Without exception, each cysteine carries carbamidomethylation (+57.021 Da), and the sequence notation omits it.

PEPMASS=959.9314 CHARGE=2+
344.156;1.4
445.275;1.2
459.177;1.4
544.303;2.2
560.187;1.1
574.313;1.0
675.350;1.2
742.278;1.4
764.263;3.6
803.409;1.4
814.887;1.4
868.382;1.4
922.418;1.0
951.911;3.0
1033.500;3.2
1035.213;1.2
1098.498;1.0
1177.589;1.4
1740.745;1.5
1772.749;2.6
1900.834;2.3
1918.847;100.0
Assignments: 445.275 [y4]; 742.278 [b6]; 1177.589 [y11]; 1772.749 [b16]; 1918.847 [parent]
Proposed sequence: CMAQNHPGVNVDELGQK and a sodium ion in place of a proton (+21.982 Da), position not fixed by the fragments
Match confidence: uncertain, 40%
Competing matches: other (uncertain, 60%)

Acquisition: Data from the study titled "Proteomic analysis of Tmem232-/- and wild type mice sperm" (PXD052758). The sample was obtained from Mus musculus. Experimental condition: material: sperm from caudal epididymis; time: 8 weeks old; multiplexed genotypes: Tmem232 knockout and wild type. The sample was digested using trypsin. Source instrument: timsTOF Pro. These are deconvoluted peaks, so an ion of higher charge, the precursor included, can appear at its 1+ m/z.